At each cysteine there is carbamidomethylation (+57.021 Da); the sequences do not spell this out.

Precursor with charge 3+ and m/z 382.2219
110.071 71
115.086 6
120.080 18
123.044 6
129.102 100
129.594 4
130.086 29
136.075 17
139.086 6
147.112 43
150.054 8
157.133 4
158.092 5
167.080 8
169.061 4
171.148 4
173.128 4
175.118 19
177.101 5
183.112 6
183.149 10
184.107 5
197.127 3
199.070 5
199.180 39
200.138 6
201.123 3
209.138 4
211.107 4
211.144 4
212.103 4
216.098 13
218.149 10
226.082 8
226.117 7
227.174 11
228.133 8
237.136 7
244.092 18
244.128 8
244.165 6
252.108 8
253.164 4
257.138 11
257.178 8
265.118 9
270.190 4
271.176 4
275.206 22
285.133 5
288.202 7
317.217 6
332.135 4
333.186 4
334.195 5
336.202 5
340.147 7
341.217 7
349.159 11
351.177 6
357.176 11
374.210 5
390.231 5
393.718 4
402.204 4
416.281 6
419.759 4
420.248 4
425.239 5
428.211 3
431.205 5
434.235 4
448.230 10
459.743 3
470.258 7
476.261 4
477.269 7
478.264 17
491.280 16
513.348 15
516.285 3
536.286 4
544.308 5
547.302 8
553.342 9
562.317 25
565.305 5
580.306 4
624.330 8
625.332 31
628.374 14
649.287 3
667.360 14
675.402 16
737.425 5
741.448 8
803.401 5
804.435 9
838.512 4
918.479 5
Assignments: y(1)-H2O = 129.102 | y(2)-NH3++ = 129.594 | y(1)-NH3 = 130.086 | y(1) = 147.112 | a(2) = 199.180 | b(2) = 227.174 | y(4)-H2O++ = 237.136 | y(2) = 275.206 | b(3) = 341.217 | internal LNE = 357.176 | y(3) = 390.231 | y(7)-H2O++ = 393.718 | internal NELA = 428.211 | y(8)++ = 459.743 | b(4) = 470.258 | y(4) = 491.280 | y(9)++ = 516.285 | y(5)-H2O = 544.308 | y(5) = 562.317 | y(6) = 675.402 | y(7) = 804.435 | y(8) = 918.479
Candidate: LLNELATDKK, probability 99%
Modifications: none
Calculated mass: 1143.6499 Da
Intensity explained: 37%
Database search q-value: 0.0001
Precursor neutral mass: 1143.644 Da
Order taken from the database: none

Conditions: The peptides result from digestion with trypsin. The instrument in this experiment was Orbitrap Exploris 480; ions were fragmented by HCD.